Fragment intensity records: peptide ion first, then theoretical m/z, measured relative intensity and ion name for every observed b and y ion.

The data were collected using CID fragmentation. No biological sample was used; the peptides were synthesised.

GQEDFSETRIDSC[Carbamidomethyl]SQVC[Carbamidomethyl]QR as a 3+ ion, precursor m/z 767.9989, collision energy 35
232.108 1 y3++
303.178 49 y2+
315.130 50 b3+
345.671 19 y5++
389.187 15 y6++
430.157 46 b4+
463.208 538 y3+
469.203 52 y7++
512.719 70 y8++
525.728 93 b9++
562.277 401 y4+
570.232 37 y9++
577.225 125 b5+
582.270 84 b10++
626.774 47 y10++
639.784 182 b11++
664.257 105 b6+
683.299 74 b12++
690.335 149 y5+
704.825 310 y11++
755.348 347 y12++
777.367 235 y6+
793.300 58 b7+
806.831 69 b14++
819.870 346 y13++
863.386 999 y14++
870.860 314 b15++
894.348 54 b8+
920.394 392 b16++
936.920 673 y15++
937.398 673 y7+
994.433 907 y16++
1000.410 100 b17++
1024.430 175 y8+
1050.449 397 b9+
1064.439 108 b18++
1139.457 139 y9+
1163.533 74 b10+
1252.541 45 y10+
1278.560 77 b11+
1365.592 23 b12+
1408.642 8 y11+
1509.690 3 y12+
1525.622 10 b13+
1612.654 7 b14+

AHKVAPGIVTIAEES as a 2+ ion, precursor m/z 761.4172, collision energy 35
235.092 11 y2+
331.193 5 b7++
337.198 37 b3+
364.135 16 y3+
435.172 51 y4+
436.267 116 b4+
437.269 31 b9++
487.793 42 b10++
507.304 406 b5+
544.335 102 b11++
548.256 45 y5+
579.853 90 b12++
604.357 21 b6+
644.375 478 b13++
649.304 99 y6+
657.369 4 y13++
661.378 17 b7+
708.896 999 b14++
725.899 20 y14++
748.372 40 y7+
774.462 214 b8+
861.456 10 y8+
873.531 313 b9+
918.478 5 y9+
974.578 121 b10+
1015.531 587 y10+
1086.568 125 y11+
1087.662 387 b11+
1158.699 125 b12+
1185.636 36 y12+
1287.742 52 b13+
1313.731 100 y13+
1416.785 1 b14+

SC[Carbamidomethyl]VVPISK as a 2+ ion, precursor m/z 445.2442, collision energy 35
147.113 6 y1+
234.145 89 y2+
248.070 408 b2+
272.179 1 y5++
321.713 2 y6++
347.138 276 b3+
347.229 276 y3+
401.728 79 y7++
543.260 443 b5+
543.350 443 y5+
642.419 999 y6+
656.344 20 b6+
743.376 10 b7+
802.449 2 y7+

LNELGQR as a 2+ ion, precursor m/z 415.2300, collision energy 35
175.119 70 y1+
228.134 466 b2+
237.145 2 y4++
301.666 10 y5++
303.178 71 y2+
357.177 389 b3+
358.688 78 y6++
360.199 999 y3+
470.261 193 b4+
473.283 565 y4+
527.282 23 b5+
602.326 990 y5+
655.341 28 b6+
716.369 180 y6+

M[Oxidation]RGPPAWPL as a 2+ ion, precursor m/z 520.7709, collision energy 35
229.155 643 y2+
278.139 1 b5++
304.144 5 b2+
313.658 1 b6++
361.165 9 b3+
406.697 80 b7++
415.234 77 y3+
455.224 136 b8++
458.218 3 b4+
486.271 1 y4+
555.271 2 b5+
583.324 3 y5+
626.308 84 b6+
680.377 9 y6+
737.398 5 y7+
812.387 999 b7+
893.499 1 y8+
909.440 3 b8+

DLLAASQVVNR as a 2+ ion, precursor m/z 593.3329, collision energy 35
175.119 42 y1+
229.118 300 b2+
289.162 710 y2+
308.182 3 y5++
342.202 566 b3+
351.698 6 y6++
387.217 17 y7++
388.230 672 y3+
413.239 528 b4+
422.735 24 y8++
479.277 640 y9++
484.277 645 b5+
487.299 450 y4+
535.819 30 y10++
571.309 284 b6+
615.357 324 y5+
699.367 204 b7+
702.389 999 y6+
773.426 944 y7+
798.436 500 b8+
844.464 854 y8+
897.504 660 b9+
957.548 103 y9+
1011.547 159 b10+
1070.632 1 y10+

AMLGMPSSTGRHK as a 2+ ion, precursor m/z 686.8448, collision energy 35
203.085 8 b2+
284.172 21 y2+
316.169 28 b3+
343.191 12 y6++
373.190 169 b4+
435.233 116 y8++
440.273 29 y3+
497.294 53 y4+
500.753 43 y9++
504.231 96 b5+
529.264 140 y10++
545.263 24 b11++
585.806 257 y11++
598.342 50 y5+
601.284 77 b6+
613.792 96 b12++
651.326 140 y12++
772.406 69 y7+
775.348 52 b8+
869.459 999 y8+
933.417 7 b10+
1000.499 50 y9+
1057.521 84 y10+
1089.518 47 b11+
1170.605 22 y11+
1226.577 84 b12+
1301.645 3 y12+

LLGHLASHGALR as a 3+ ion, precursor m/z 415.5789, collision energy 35
175.119 193 y1+
211.132 87 b4++
227.175 999 b2+
277.164 475 y5++
284.197 118 b3+
288.203 131 y2+
303.192 15 b6++
356.198 490 y7++
359.240 161 y3+
412.741 23 y8++
416.262 6 y4+
421.256 67 b4+
481.270 539 y9++
534.340 148 b5+
535.809 44 b11++
553.320 226 y5+
566.323 987 y11++
605.377 119 b6+
640.353 206 y6+
692.409 152 b7+
711.390 493 y7+
824.474 201 y8+
957.526 12 b10+

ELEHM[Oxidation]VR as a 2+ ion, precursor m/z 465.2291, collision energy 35
175.119 332 y1+
243.134 151 b2+
255.121 14 b4++
274.187 329 y2+
279.644 663 y4++
344.166 506 y5++
372.177 167 b3+
400.708 693 y6++
421.223 608 y3+
509.235 148 b4+
558.282 999 y4+
656.271 241 b5+
687.324 852 y5+
755.339 156 b6+
800.408 32 y6+

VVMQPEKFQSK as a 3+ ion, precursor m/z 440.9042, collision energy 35
147.113 2 y1+
181.605 1 y3++
199.144 58 b2+
234.145 1 y2+
255.140 1 y4++
319.187 2 y5++
330.185 1 b3+
362.203 3 y3+
383.708 2 y6++
406.720 1 b7++
432.235 26 y7++
458.243 1 b4+
480.255 1 b8++
496.264 11 y8++
509.272 2 y4+
544.284 6 b9++
555.296 2 b5+
561.784 999 y9++
611.318 149 y10++
637.367 2 y5+
684.339 1 b6+
766.409 1 y6+
812.433 1 b7+
863.462 23 y7+
959.502 1 b8+
991.521 1 y8+

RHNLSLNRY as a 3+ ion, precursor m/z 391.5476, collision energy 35
147.587 34 b2++
182.081 22 y1+
204.609 371 b3++
226.616 4 y3++
261.151 921 b4++
283.158 101 y4++
294.167 168 b2+
304.667 530 b5++
326.674 63 y5++
338.182 49 y2+
361.209 42 b6++
383.216 47 y6++
408.210 463 b3+
418.230 16 b7++
440.238 25 y7++
452.225 469 y3+
496.281 42 b8++
508.767 2 y8++
521.294 96 b4+
565.309 587 y4+
608.326 73 b5+
652.341 999 y5+
721.410 2 b6+
765.425 33 y6+
879.468 10 y7+

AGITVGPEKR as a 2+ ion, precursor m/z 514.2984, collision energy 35
175.119 53 y1+
242.150 49 b3+
293.669 33 y5++
303.214 314 y2+
343.198 181 b4+
343.203 181 y6++
393.727 451 y7++
427.243 5 b9++
432.257 18 y3+
442.266 78 b5+
450.269 247 y8++
478.780 97 y9++
499.287 34 b6+
529.309 202 y4+
586.331 999 y5+
596.340 5 b7+
685.399 356 y6+
725.383 128 b8+
786.447 224 y7+
853.478 18 b9+
899.531 48 y8+

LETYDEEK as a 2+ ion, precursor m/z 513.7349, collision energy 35
147.113 2 y1+
243.134 290 b2+
276.155 30 y2+
342.148 2 y5++
344.182 44 b3+
392.672 18 y6++
405.198 21 y3+
457.193 7 y7++
520.225 22 y4+
622.272 19 b5+
683.288 102 y5+
751.314 13 b6+
784.336 999 y6+
880.357 12 b7+
913.379 50 y7+